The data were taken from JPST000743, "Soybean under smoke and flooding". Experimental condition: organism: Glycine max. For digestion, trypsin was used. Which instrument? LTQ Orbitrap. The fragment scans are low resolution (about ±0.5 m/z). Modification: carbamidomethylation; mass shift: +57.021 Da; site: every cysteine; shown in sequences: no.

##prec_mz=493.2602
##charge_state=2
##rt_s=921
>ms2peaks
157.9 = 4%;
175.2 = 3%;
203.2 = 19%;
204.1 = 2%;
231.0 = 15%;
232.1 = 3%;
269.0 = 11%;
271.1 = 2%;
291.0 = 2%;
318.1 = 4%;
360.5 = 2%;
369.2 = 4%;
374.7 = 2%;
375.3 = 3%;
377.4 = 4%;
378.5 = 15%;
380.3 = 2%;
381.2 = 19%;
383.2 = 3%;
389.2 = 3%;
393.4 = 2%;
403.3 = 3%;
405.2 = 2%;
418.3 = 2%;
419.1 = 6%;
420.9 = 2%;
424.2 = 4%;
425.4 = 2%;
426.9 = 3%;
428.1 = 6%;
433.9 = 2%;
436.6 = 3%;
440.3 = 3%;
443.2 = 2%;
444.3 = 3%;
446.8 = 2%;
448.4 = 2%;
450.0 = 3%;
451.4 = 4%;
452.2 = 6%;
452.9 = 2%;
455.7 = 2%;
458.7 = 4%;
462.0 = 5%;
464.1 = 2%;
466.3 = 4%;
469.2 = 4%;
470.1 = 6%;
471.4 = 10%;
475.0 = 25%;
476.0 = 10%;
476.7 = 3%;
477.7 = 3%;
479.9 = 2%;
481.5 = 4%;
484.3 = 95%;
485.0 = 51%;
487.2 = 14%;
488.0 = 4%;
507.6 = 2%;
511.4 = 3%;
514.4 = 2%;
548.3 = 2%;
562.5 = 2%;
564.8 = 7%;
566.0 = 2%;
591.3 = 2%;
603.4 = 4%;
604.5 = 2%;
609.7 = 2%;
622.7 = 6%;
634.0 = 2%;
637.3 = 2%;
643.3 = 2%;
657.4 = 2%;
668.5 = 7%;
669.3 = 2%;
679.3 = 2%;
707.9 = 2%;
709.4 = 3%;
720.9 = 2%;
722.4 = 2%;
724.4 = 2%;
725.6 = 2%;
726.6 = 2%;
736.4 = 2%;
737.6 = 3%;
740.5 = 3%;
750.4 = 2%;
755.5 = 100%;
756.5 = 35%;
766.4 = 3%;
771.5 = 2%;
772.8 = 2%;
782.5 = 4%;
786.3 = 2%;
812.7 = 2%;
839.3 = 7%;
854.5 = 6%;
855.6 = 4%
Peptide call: MVSGIDHVK - very high
Theoretical neutral mass: 984.5063 Da
Precursor error: -0.4 ppm
Intensity explained: 47%
Bonds covered: 6 of 8
Stretches of unproven order: G4-D6
Fragment assignments:
383.2	y(3)
668.5	y(6)
755.5	y(7)
378.5	y(7)++
854.5	y(8)
231.0	b(2)
318.1	b(3)
603.4	b(6)
740.5	b(7)
839.3	b(8)
203.2	a(2)
484.3	p-H2O++
604.5	b(6) M+1
669.3	y(6) M+1
756.5	y(7) M+1